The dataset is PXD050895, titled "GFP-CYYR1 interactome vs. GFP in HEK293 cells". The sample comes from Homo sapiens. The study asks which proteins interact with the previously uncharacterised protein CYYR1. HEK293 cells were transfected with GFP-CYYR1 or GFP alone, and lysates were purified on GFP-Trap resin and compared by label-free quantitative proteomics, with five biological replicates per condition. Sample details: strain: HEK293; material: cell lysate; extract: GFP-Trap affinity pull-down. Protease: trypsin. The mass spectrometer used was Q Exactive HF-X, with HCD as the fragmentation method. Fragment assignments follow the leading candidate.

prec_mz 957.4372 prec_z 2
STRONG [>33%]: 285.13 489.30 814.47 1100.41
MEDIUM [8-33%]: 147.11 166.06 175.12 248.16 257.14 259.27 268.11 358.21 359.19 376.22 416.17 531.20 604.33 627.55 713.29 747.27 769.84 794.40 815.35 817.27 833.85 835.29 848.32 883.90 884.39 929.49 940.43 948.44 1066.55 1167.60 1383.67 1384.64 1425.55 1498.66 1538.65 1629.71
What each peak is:
285.13: b2
814.47: y7
1100.41: b9
489.30: y4
248.16: y2
416.17: b3
713.29: b12++
376.22: y3
929.49: y8
531.20: b4
948.44: p-H2O++
257.14: a2
884.39: b15++
604.33: y5
1383.67: y12
1425.55: b12
1538.65: b13
833.85: b14++
358.21: y3-H2O
747.27: b6
1066.55: y9
769.84: b13++
359.19: y3-NH3
1167.60: y10
848.32: b7
147.11: y1
883.90: y15++
Proposed peptides:
1. FHMDSETHDPIDLQTK - confident, 99%
PTMs: none
Monoisotopic mass: 1912.8625 Da
Error: -1.4 ppm
Explained intensity: 80%
Bonds covered: 13 of 15
Organism: Homo sapiens
Precursor neutral mass: 1912.860 Da
Order taken from the database: S5-E6, P10-I11